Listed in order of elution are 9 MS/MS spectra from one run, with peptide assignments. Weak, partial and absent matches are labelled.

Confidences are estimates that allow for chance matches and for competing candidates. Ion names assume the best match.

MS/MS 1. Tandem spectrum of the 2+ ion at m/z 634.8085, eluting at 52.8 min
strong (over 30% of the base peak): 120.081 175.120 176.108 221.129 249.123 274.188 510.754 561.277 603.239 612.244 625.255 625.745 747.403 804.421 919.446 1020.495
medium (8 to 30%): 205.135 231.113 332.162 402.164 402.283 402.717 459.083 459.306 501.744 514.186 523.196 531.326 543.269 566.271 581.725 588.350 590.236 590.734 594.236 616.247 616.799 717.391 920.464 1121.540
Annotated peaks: [(120.08, "F immonium"), (175.12, "y1"), (221.13, "a2"), (231.11, "b2-H2O"), (249.12, "b2"), (274.19, "y2"), (332.16, "b3-H2O"), (402.72, "y6++"), (459.31, "y3"), (501.74, "y8-H2O++"), (510.75, "y8++"), (561.28, "y9++"), (588.35, "y4"), (717.39, "y5"), (804.42, "y6"), (919.45, "y7"), (1020.50, "y8"), (1121.54, "y9")]
Suggested sequence: FTTDSEEK(+57.02)VR 40% or FTTDSEE(+57.02)KVR 20% or FTTDSE(+57.02)EKVR 15%

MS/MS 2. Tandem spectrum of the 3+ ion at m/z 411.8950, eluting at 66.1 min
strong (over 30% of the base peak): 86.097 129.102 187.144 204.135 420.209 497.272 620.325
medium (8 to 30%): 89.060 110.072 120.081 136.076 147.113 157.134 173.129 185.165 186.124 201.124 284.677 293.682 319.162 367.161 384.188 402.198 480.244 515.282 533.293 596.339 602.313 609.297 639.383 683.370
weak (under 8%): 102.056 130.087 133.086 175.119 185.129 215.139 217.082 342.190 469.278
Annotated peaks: [(86.10, "L/I immonium"), (102.06, "a1"), (129.10, "y1-H2O"), (130.09, "y1-NH3"), (147.11, "y1"), (173.13, "int. SL-CO"), (186.12, "y2-H2O"), (187.14, "int. LT-CO"), (201.12, "int. SL"), (204.14, "y2"), (215.14, "int. LT"), (217.08, "b2"), (319.16, "y3"), (342.19, "b6-H2O++"), (384.19, "b3-H2O"), (402.20, "b3"), (420.21, "y4"), (497.27, "b4-H2O"), (515.28, "b4"), (533.29, "y5"), (596.34, "b5-H2O"), (602.31, "y6-H2O"), (620.33, "y6"), (683.37, "b6-H2O")]
Suggested sequence: ESK(+57.02)LVSLTDGK 55% or (+57.02)-ESKLVSLTDGK 15%

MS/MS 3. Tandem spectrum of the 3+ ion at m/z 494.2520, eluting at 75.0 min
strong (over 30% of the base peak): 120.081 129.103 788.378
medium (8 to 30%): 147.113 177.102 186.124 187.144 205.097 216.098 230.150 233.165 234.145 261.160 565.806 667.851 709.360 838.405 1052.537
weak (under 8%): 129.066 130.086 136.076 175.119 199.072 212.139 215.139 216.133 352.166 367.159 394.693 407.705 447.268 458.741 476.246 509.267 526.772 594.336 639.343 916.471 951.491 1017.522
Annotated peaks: [(120.08, "F immonium"), (175.12, "y1"), (199.07, "b2-NH3"), (216.10, "b2"), (447.27, "y3"), (476.25, "y7++"), (526.77, "y8++"), (594.34, "y4"), (709.36, "y5"), (838.41, "y6"), (951.49, "y7"), (1052.54, "y8")]
Suggested sequence: TNNVTLEDFSK(+57.02)R 75%

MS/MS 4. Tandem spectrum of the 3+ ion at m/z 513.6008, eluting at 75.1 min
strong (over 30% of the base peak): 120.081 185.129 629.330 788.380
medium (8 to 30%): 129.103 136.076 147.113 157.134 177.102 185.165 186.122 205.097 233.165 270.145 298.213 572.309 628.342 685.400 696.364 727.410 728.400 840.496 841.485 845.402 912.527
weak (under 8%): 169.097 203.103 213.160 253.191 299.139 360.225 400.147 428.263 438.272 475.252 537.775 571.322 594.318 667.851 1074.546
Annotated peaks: [(120.08, "F immonium"), (129.10, "y1-H2O"), (147.11, "y1"), (177.10, "a2"), (205.10, "b2"), (537.78, "y9++"), (594.32, "y10++"), (667.85, "y11++"), (696.36, "y12++"), (788.38, "y7"), (1074.55, "y9")]
Suggested sequence: FGFITK(+57.02)PAETQDK 55% or FGFITKPAETQD(+57.02)K 10% or FGFITKPAE(+57.02)TQDK 5%

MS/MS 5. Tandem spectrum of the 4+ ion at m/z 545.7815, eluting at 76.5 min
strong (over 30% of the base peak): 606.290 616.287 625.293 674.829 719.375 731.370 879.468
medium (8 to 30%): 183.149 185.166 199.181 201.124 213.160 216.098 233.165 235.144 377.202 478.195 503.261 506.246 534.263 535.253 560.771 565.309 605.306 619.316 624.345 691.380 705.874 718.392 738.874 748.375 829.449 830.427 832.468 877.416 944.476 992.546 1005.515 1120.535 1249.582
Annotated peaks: [(185.17, "int. IV-CO"), (213.16, "int. IV"), (377.20, "y3"), (478.20, "int. YQN(+0.98)A"), (503.26, "y8++"), (506.25, "y4"), (535.25, "b4"), (560.77, "y9++"), (606.29, "b5"), (616.29, "y10-H2O++"), (625.29, "y10++"), (674.83, "y11++"), (691.38, "a6"), (719.38, "b6"), (731.37, "y12++"), (748.38, "y6"), (877.42, "y7"), (1005.52, "y8"), (1120.54, "y9"), (1249.58, "y10")]
Suggested sequence: KYQN(+0.98)AIIVEDKEELETEK 75% or KYQ(+0.98)NAIIVEDKEELETEK 20%

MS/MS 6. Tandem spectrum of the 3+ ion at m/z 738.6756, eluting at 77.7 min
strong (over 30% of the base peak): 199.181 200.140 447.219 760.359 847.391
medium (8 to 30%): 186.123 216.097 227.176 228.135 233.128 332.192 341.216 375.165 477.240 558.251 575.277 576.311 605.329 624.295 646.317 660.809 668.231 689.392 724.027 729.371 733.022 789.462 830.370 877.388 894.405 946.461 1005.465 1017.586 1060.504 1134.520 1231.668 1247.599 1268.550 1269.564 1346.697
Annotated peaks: [(199.18, "a2"), (216.10, "int. TN"), (227.18, "b2"), (332.19, "y3"), (375.17, "int. PYN"), (447.22, "y4"), (558.25, "y5-NH3"), (575.28, "y5"), (605.33, "b5"), (646.32, "y6"), (660.81, "y12++"), (760.36, "y7"), (830.37, "y8-NH3"), (847.39, "y8"), (877.39, "b7-NH3"), (894.41, "b7"), (946.46, "y9"), (1060.50, "y10"), (1268.55, "b10"), (1269.56, "b10 isotope")]
Suggested sequence: LITNYC(+57.02)EPYNVSNAQN(+0.98)GQK 98%
Intensity explained: 59%
Bond coverage: 11 of 18
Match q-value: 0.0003

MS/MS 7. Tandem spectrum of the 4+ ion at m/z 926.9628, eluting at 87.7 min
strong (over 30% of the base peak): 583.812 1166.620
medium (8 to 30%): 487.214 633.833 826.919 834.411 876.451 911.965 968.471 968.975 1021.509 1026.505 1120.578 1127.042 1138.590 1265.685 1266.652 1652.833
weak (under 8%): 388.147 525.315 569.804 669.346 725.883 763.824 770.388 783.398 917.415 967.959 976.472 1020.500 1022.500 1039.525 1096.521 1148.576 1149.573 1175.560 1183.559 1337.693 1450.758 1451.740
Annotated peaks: [(388.15, "int. SN(+0.98)GQ"), (525.32, "y4"), (569.80, "b10++"), (583.81, "y10++"), (633.83, "b11++"), (669.35, "b12++"), (725.88, "y13++"), (783.40, "y14++"), (826.92, "b15++"), (876.45, "y16++"), (911.97, "y17++"), (967.96, "b18-NH3++"), (968.47, "b8"), (968.98, "y18++"), (976.47, "b18++"), (1021.51, "b9-H2O"), (1022.50, "b9-NH3"), (1039.53, "b9"), (1120.58, "b10-H2O"), (1127.04, "b21++"), (1138.59, "b10"), (1149.57, "y10-NH3"), (1166.62, "y10"), (1183.56, "y22++"), (1265.69, "y11"), (1266.65, "b11"), (1337.69, "b12"), (1450.76, "y13"), (1451.74, "b13"), (1652.83, "b15")]
Suggested sequence: ELLNM(+15.99)LHTAVQANSNNNAVSN(+0.98)GQVPSSQELQHLK selected as M+2 90%
Intensity explained: 85%
Bond coverage: 15 of 33

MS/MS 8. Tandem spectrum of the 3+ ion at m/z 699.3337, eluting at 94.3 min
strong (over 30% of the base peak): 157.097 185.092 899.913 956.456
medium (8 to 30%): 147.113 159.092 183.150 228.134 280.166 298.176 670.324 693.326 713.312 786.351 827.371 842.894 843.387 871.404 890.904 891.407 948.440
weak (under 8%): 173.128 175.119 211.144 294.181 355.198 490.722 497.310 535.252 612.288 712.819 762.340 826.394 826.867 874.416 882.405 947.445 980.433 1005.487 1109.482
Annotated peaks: [(147.11, "y1"), (157.10, "a2"), (183.15, "int. PL-CO"), (185.09, "b2"), (211.14, "int. PL"), (228.13, "int. LGG"), (280.17, "b3-H2O"), (298.18, "b3"), (355.20, "b4"), (490.72, "y7++"), (535.25, "y4"), (670.32, "y17+++"), (693.33, "precursor-H2O+++"), (712.82, "y11++"), (786.35, "y12++"), (842.89, "y13++"), (843.39, "y6"), (871.40, "y14++"), (890.90, "y15-H2O++"), (891.41, "y15-NH3++"), (899.91, "y15++"), (947.45, "y16-H2O++"), (956.46, "y16++"), (980.43, "y7"), (1109.48, "y8")]
Suggested sequence: SPLGGIFSDIEHNH(+57.02)C(+57.02)VEK 65%

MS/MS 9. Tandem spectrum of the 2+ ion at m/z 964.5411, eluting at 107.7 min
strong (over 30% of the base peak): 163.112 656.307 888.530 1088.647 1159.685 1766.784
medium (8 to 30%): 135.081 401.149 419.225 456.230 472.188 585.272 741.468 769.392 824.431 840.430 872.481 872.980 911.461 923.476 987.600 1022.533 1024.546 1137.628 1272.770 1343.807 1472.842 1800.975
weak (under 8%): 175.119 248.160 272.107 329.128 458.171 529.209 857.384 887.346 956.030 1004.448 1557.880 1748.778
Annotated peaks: [(175.12, "y1"), (456.23, "b4"), (585.27, "b5"), (656.31, "b6"), (741.47, "y7"), (769.39, "b7"), (840.43, "b8"), (888.53, "y8"), (923.48, "b9-H2O"), (956.03, "precursor-NH3++"), (987.60, "y9"), (1022.53, "b10-H2O"), (1088.65, "y10"), (1159.69, "y11"), (1272.77, "y12"), (1343.81, "y13"), (1472.84, "y14")]
Suggested sequence: (+57.02)-IGPMEAIATVFPVTGLVR 65% or IGPM(+57.02)EAIATVFPVTGLVR 10%

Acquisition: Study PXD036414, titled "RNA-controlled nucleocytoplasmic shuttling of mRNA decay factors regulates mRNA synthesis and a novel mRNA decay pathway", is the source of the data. The sample originates from Saccharomyces cerevisiae. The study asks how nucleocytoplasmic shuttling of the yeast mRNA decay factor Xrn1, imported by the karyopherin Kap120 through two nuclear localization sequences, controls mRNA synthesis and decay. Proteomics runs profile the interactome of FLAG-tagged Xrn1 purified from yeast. Sample conditions: treatment: anti-FLAG pull-down (bait Xrn1-FLAG); extract: SDS-PAGE in-gel tryptic digest. Peptides were produced with trypsin as the protease. These are HCD spectra acquired on Q Exactive.